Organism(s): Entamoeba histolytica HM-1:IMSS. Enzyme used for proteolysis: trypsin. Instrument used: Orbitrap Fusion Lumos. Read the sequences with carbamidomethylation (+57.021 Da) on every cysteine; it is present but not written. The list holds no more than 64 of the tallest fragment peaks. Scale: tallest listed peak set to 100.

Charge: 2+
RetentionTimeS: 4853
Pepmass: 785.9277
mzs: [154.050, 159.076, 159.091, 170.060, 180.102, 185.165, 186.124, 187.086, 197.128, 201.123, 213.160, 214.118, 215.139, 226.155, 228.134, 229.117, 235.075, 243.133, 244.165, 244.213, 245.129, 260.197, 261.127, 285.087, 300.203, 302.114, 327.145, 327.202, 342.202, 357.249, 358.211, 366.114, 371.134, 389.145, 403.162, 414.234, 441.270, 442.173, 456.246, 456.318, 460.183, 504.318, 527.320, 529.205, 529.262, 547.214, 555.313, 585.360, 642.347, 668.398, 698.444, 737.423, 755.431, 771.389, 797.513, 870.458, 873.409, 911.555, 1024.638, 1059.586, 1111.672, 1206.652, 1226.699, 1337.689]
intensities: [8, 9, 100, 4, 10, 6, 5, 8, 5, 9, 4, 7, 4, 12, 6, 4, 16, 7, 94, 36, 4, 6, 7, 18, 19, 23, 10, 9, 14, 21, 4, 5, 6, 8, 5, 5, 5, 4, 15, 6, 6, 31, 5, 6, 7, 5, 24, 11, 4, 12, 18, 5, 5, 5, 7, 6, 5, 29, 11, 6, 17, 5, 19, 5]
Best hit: GTWDSINVIEVIPK, firm, 99%
Modified residues: none
Molecular formula: C72H115N17O22
Mass error: +0.4 ppm
Intensity explained: 66%
Measured neutral mass: 1569.841 Da
Order not fixed by the main ion series: G1-T2, P13-K14
Peak annotations: 244.17 -> y2 | 357.25 -> y3 | 456.32 -> y4 | 585.36 -> y5 | 698.44 -> y6 | 797.51 -> y7 | 911.56 -> y8 | 1024.64 -> y9 | 1111.67 -> y10 | 1226.70 -> y11 | 159.08 -> b2 | 460.18 -> b4 | 547.21 -> b5 | 873.41 -> b8 | 226.16 -> y2-H2O | 327.15 -> b3-H2O | 442.17 -> b4-H2O | 529.21 -> b5-H2O | 185.17 -> int. VI-CO | 186.12 -> int. NV-CO | 201.12 -> int. SI | 213.16 -> int. VI | 214.12 -> int. NV | 215.14 -> int. IE-CO | 228.13 -> int. IN | 229.12 -> int. EV | 243.13 -> int. IE | 302.11 -> int. WD | 327.20 -> int. INV | 342.20 -> int. VIE | 371.13 -> int. WDS-H2O | 389.15 -> int. WDS | 403.16 -> int. TWD | 414.23 -> int. SINV | 441.27 -> int. VIEV | 456.25 -> int. NVIE | 159.09 -> immonium W